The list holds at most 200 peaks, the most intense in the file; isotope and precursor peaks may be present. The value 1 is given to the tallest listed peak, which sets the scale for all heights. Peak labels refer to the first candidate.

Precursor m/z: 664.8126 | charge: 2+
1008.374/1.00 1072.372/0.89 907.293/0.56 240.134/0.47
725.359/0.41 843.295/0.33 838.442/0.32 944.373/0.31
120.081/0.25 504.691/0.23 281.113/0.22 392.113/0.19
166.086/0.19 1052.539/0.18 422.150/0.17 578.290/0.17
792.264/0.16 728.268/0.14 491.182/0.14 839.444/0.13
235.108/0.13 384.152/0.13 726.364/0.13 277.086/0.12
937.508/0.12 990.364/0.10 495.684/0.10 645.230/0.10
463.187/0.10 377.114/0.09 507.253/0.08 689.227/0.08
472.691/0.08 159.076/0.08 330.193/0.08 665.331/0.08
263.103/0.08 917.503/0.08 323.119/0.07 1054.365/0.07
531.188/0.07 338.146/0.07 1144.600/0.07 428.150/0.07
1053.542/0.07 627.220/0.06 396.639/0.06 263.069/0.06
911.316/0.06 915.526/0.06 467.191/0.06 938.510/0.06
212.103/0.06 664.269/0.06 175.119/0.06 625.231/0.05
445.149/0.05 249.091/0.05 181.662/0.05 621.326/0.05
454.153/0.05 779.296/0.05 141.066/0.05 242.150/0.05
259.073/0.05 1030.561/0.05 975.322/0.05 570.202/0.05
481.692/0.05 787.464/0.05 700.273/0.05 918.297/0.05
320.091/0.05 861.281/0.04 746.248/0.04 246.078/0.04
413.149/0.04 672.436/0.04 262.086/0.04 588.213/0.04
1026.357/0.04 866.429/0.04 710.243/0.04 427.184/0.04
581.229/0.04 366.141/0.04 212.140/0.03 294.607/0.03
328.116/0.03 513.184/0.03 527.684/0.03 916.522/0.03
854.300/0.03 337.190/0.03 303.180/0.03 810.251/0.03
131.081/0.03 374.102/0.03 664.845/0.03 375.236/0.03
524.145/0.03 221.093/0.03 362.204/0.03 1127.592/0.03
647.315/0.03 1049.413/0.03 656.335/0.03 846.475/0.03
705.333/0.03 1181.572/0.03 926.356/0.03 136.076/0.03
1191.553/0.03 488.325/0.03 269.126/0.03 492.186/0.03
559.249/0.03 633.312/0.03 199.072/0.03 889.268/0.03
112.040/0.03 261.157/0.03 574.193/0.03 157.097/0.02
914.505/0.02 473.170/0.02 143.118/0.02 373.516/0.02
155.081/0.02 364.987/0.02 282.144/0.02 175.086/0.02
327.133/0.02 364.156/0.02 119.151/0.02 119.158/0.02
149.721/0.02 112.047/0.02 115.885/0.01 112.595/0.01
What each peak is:
y1 +R	175.119
y5	507.253
y6 +A	578.290
y7 +F	725.359
y8 +I	838.442
y9 +V	937.508
y10 +D	1052.539
y11 +E	1181.572
b2 +M(ox)E	277.086
b3 +D	392.113
b4 +V	491.182
b2-H2O	259.073
b3-CH4SO	328.116
b3-H2O	374.102
b4-CH4SO	427.184
b4-H2O	473.170
a2	249.091
a4	463.187
Imm-F	120.081
b4 M+1	492.186
y7 M+1	726.364
y8 M+1	839.444
y9 M+1	938.510
y10 M+1	1053.542
Interpretation: M(ox)EDVIFAGTSSR - confident, 99%
Mods: oxidation on M1 | Elemental formula: C55H89N15O21S | Precursor error: +2.1 ppm | Intensity explained: 23% | Cleavages seen: 8 of 11 | Taxon: Mycobacterium tuberculosis | Stretches of unproven order: G8-S11

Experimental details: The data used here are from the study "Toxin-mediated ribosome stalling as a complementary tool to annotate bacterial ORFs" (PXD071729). The specimen is from Mycobacterium tuberculosis H37Rv. The peptides result from digestion with trypsin. MS/MS acquired on Orbitrap Eclipse.